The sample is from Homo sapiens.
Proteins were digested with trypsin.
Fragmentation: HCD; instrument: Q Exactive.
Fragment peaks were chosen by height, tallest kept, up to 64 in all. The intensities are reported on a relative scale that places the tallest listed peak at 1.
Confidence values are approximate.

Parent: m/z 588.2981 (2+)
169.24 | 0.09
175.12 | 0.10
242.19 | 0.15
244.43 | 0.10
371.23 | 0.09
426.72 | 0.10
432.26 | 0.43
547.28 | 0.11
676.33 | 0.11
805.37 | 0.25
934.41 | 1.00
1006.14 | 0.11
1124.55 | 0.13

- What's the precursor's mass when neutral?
  1174.582 Da = 2 × (m/z − 1.00728).

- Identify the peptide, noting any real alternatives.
  LKEEEN(+0.98)TVGR
How sure: 98%
Alternative assignments: none

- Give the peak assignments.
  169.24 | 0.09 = unassigned
175.12 | 0.10 = y1
242.19 | 0.15 = b2
244.43 | 0.10 = unassigned
371.23 | 0.09 = b3
426.72 | 0.10 = unassigned
432.26 | 0.43 = y4
547.28 | 0.11 = y5
676.33 | 0.11 = y6
805.37 | 0.25 = y7
934.41 | 1.00 = y8
1006.14 | 0.11 = unassigned
1124.55 | 0.13 = unassigned

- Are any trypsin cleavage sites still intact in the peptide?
  Cleavage did not occur after K2; the total is 1.